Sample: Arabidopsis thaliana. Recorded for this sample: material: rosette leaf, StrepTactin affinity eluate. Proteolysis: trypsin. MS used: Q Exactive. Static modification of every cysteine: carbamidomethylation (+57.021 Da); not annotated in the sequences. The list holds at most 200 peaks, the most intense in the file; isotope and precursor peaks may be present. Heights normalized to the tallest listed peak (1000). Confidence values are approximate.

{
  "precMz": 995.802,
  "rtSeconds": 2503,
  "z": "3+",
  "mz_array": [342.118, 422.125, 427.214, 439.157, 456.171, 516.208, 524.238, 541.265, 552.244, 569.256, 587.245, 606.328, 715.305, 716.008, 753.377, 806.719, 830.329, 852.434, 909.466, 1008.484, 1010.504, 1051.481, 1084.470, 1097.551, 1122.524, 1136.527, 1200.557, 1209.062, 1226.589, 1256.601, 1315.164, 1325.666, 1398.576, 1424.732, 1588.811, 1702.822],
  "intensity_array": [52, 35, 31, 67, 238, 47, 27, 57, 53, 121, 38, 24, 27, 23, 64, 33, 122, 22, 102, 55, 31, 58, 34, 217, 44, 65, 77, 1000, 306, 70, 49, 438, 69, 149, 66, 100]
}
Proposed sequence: NPEDIPW[Dioxidation]AEAGADYVVESTGVFTDKDK
Match confidence: 85%
Alternatives: none of these, 15%
Modified residues: dioxidation on W7 | Calculated mass: 2984.3563 Da | Backbone bonds with an ion: 14 of 26 | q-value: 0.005 | Neutral mass: 2984.384 Da | Order not shown by the fragments: N1-D4, P6-W7, A8-E9, A10-A12, F22-K27
Labelled peaks:
456.171: b4
516.208: PW[Dioxidation]AE internal
541.265: a5
569.256: b5
587.245: PW[Dioxidation]AEA internal
753.377: y6
852.434: y7
909.466: y8
1010.504: y9
1051.481: y20^2+
1084.470: b9
1097.551: y10
1200.557: y22-NH3^2+
1209.062: y22^2+
1226.589: y11
1256.601: y23-H2O^2+
1325.666: y12
1398.576: b13
1424.732: y13
1702.822: y15